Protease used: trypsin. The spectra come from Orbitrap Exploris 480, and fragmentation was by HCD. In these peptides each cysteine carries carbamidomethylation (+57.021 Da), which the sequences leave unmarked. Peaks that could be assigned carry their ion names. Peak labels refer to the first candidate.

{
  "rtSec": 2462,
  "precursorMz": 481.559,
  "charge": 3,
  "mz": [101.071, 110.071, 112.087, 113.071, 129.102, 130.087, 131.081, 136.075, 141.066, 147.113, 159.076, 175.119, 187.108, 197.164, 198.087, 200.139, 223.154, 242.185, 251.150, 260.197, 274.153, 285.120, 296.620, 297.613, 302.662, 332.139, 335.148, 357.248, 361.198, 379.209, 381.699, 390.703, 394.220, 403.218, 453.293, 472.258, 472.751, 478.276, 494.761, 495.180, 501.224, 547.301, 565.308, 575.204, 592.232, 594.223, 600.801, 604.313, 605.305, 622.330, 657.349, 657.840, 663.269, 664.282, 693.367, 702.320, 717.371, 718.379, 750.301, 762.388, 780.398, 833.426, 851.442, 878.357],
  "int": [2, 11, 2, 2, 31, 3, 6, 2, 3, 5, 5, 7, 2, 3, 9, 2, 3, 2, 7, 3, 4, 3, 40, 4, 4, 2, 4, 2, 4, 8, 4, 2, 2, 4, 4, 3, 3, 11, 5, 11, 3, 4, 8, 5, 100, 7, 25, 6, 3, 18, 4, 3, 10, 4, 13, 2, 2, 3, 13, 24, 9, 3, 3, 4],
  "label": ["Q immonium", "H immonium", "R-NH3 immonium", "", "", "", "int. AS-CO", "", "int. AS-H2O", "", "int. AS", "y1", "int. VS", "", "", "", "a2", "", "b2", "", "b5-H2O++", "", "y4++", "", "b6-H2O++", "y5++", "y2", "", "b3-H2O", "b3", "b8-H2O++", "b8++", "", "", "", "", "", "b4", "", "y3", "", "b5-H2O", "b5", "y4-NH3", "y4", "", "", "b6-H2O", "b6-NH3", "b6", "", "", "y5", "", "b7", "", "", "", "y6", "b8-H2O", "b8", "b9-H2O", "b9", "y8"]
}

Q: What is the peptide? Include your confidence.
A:
1) HLQVSGASAPCCR (99%)

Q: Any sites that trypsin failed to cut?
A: Missed sites: 0.

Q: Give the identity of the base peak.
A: The identity of the m/z 592.232 peak is y4: the last 4 residues (PCCR), charge 1+.